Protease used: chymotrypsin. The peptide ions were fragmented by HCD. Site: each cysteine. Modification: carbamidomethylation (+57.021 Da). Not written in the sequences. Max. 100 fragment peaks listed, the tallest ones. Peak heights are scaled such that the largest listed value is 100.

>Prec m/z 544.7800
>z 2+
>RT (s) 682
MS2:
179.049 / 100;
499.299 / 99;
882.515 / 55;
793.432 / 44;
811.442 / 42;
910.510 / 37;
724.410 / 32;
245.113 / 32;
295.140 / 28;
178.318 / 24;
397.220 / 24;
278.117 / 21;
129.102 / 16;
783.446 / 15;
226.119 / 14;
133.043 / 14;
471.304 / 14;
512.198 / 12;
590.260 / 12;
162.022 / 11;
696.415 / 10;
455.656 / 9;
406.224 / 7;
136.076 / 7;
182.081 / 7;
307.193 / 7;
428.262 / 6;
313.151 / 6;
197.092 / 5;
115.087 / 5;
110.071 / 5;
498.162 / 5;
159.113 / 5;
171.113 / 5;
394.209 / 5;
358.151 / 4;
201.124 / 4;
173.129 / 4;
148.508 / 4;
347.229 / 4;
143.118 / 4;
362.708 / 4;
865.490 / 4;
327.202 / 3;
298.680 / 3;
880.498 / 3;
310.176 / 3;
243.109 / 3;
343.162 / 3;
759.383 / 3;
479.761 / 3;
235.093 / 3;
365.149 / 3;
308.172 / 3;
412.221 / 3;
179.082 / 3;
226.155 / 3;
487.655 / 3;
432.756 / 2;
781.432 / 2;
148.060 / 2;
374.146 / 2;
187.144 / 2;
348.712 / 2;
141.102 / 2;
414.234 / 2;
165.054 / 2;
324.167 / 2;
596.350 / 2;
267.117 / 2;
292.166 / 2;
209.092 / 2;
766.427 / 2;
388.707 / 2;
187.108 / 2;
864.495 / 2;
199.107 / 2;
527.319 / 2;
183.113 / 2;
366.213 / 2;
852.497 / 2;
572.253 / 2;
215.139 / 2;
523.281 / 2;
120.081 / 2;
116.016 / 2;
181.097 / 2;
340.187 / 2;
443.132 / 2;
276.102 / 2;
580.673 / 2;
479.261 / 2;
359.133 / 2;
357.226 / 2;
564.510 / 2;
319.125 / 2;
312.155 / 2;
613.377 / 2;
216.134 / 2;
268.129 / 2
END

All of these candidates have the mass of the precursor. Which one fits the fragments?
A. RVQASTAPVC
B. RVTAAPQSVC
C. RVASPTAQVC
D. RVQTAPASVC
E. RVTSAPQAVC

B, i.e. RVTAAPQSVC. Matched ions (b and y): 5 for A, 14 for B, 5 for C, 8 for D and 6 for E.

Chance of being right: 99%
Assignments:
Imm-C(cam) 133.043
internal SV-CO 159.113
internal VT-CO 173.129
y1 179.049
internal VT-H2O 183.113
internal SV 187.108
internal VT 201.124
internal PQ 226.119
y2 278.117
internal PQS-H2O 295.140
b6++ 298.680
internal PQS 313.151
b3 357.226
b7++ 362.708
y3 365.149
b8-H2O++ 397.220
b8++ 406.224
internal PQSV 412.221
b4 428.262
a5 471.304
b5 499.299
y5-H2O 572.253
y5 590.260
b6 596.350
a7 696.415
b7 724.410
a8 783.446
b8-H2O 793.432
b8 811.442
a9 882.515
b9 910.510